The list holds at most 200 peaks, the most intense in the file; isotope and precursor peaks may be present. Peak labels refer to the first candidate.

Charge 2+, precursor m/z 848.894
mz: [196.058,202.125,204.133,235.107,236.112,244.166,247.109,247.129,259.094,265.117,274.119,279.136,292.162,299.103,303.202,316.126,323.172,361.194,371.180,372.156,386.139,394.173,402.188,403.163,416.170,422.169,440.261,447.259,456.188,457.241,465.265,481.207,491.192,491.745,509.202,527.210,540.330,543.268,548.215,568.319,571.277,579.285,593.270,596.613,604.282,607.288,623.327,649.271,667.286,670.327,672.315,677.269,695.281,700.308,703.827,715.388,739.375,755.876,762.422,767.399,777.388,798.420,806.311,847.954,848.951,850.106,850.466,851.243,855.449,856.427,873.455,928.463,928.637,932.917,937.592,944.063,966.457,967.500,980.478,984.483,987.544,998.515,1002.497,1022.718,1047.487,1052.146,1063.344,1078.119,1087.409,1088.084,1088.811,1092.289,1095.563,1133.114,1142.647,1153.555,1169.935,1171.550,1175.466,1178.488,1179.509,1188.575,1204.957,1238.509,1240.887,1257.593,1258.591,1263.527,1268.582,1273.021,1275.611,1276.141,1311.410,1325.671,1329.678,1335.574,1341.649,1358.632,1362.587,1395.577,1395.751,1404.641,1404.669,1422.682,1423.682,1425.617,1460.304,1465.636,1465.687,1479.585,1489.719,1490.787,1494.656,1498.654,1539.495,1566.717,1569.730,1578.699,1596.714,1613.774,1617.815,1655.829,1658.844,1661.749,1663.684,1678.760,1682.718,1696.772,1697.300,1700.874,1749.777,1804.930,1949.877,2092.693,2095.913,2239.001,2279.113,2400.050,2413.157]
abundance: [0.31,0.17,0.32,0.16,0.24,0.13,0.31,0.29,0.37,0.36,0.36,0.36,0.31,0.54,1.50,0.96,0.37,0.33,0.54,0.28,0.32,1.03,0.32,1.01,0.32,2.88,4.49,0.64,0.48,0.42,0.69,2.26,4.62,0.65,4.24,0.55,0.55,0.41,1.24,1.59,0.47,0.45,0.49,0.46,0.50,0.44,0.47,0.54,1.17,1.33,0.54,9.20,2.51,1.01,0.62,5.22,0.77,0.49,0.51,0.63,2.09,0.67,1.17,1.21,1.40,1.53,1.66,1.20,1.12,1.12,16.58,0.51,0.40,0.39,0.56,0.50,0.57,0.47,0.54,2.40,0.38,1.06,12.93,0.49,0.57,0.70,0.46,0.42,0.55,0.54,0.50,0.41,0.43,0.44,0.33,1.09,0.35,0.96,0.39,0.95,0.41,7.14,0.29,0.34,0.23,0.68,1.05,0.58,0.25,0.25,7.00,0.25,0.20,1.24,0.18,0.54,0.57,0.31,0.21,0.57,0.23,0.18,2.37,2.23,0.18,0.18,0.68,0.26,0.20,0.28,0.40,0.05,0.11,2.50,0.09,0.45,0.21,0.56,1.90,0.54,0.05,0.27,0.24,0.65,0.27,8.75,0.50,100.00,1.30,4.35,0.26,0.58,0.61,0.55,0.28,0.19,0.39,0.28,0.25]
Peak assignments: y(2) +GK = 204.133 | y(3) +V = 303.202 | y(4) +H = 440.261 | y(5) +Q = 568.319 | y(6) +F = 715.388 | y(8) +GT = 873.455 | y(9) +E = 1002.497 | y(10) +W = 1188.575 | y(11) +S = 1275.611 | y(12) +F = 1422.682 | b(3) +(pyro)-EYF = 422.169 | b(4) +S = 509.202 | b(5) +W = 695.281 | y(7)-H2O = 798.420 | y(8)-H2O = 855.449 | y(8)-NH3 = 856.427 | y(9)-H2O = 984.483 | y(10)-NH3 = 1171.550 | y(11)-H2O = 1257.593 | y(11)-NH3 = 1258.591 | y(12)-H2O = 1404.669 | b(4)-H2O = 491.192 | b(5)-H2O = 677.269 | b(6)-H2O = 806.311 | a(2) = 247.109 | a(3) = 394.173 | a(4) = 481.207 | a(5) = 667.286 | prec = 1696.772 | internal FS = 235.107 | internal SW = 274.119 | internal WE = 316.126 | internal SWE = 403.163 | y(12) iso1 = 1423.682
ID: (pyro)-EYFSWEGTFQHVGK, 0.70

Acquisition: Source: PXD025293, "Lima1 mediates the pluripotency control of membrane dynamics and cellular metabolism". Derived from Mus musculus. Protease for the digest: trypsin. Which instrument? timsTOF Pro. Multiply charged fragments may be listed at their singly charged m/z, since the data were charge-deconvoluted.